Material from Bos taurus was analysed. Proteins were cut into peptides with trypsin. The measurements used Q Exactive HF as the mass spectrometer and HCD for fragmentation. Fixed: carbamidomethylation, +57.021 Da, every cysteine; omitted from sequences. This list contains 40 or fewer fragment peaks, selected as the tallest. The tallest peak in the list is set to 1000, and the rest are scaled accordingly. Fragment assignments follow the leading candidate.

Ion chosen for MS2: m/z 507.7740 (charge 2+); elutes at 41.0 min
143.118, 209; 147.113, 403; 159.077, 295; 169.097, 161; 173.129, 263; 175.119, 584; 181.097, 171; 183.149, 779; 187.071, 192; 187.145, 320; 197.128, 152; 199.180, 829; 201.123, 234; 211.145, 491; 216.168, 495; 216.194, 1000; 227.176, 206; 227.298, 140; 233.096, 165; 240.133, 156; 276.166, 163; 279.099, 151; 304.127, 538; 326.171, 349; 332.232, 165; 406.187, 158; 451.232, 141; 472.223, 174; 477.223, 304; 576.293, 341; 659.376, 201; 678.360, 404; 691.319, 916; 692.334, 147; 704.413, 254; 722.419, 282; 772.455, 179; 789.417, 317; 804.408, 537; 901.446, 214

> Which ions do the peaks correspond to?
175.119: y1
183.149: a2
211.145: b2
326.171: internal-PLD
406.187: y3
451.232: y8++
477.223: y4
576.293: y5
691.319: y6
804.408: y7

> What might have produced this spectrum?
1. LPLDVACAR (very high)

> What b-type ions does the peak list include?
b2.

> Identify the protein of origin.
Plectin (PLEC, A0A3Q1MRS3), residues 3317 to 3325.

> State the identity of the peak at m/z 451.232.
m/z 451.232 corresponds to y8++, i.e. the last 8 residues (PLDVACAR), charge 2+.